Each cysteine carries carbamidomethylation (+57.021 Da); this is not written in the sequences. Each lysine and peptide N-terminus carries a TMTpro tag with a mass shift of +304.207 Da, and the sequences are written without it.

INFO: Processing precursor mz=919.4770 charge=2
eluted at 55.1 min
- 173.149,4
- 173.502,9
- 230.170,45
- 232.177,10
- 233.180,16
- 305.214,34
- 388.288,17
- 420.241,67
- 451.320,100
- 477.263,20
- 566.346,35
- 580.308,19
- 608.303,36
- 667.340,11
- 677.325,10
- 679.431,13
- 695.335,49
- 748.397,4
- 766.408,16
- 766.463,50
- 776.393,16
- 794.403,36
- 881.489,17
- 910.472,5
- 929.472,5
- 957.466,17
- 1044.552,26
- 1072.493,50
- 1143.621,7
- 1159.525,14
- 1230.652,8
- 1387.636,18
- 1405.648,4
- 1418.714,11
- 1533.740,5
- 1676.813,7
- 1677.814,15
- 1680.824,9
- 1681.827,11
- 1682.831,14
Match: DGMSVYDSLDK
ID confidence: high
PTMs: only the fixed ones; Calculated monoisotopic mass: 1836.9425 Da; Cleavages seen: 10 of 10; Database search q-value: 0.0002; From protein: Serine/threonine-protein kinase A-Raf (Araf, P14056); Species: Rattus norvegicus
Explained peaks: 305.21 cleaved tag | 420.24 b1 | 451.32 y1 | 477.26 b2 | 566.35 y2 | 580.31 a3 | 608.30 b3 | 667.34 a4 | 677.33 b4-18 | 679.43 y3 | 695.34 b4 | 766.41 a5 | 766.46 y4 | 776.39 b5-18 | 794.40 b5 | 881.49 y5 | 910.47 p-18^2+ | 929.47 a6 | 957.47 b6 | 1044.55 y6 | 1072.49 b7 | 1143.62 y7 | 1159.53 b8 | 1230.65 y8 | 1387.64 b10 | 1418.71 y10

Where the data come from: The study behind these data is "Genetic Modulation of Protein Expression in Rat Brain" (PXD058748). organism=Rattus norvegicus. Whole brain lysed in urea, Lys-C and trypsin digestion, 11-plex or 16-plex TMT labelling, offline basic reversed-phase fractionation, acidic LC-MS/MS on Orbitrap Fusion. The sample: material: whole brain. The digesting enzyme was trypsin. Instrument = Orbitrap Fusion; fragmentation = HCD.